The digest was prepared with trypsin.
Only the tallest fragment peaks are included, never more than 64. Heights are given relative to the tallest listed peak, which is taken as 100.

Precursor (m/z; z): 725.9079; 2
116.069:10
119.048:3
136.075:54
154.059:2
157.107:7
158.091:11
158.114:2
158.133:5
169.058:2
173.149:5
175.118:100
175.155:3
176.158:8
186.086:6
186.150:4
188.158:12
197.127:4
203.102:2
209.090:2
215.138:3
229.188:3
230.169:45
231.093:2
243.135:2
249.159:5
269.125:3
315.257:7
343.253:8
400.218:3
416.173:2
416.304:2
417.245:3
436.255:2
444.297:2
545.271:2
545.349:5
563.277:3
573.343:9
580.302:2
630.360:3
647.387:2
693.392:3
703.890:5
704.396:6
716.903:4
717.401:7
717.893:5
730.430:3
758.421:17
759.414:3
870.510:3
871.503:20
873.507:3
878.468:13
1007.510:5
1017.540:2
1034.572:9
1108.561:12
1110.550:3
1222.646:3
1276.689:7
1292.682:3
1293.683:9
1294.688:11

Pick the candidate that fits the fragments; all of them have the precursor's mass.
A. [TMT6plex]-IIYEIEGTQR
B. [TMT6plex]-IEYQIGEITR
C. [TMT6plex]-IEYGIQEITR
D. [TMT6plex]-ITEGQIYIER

D, that is, [TMT6plex]-ITEGQIYIER.

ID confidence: secure
Peak labels: 136.075 Imm-Y, 157.107 y1-H2O, 158.091 y1-NH3, 175.118 y1, 186.086 GQ internal, 215.138 IE-CO internal, 230.169 whole tag, 243.135 IE internal, 315.257 a1, 343.253 b1, 400.218 y3-NH3, 416.173 TEGQ internal, 416.304 a2, 417.245 y3, 444.297 b2, 545.349 a3, 563.277 y4-NH3, 573.343 b3, 580.302 y4, 630.360 b4, 693.392 y5, 716.903 precursor-H2O^2+, 717.401 precursor-NH3^2+, 730.430 a5, 758.421 b5, 871.503 b6, 878.468 y7, 1007.510 y8, 1017.540 b7-NH3, 1034.572 b7, 1108.561 y9, 1276.689 b9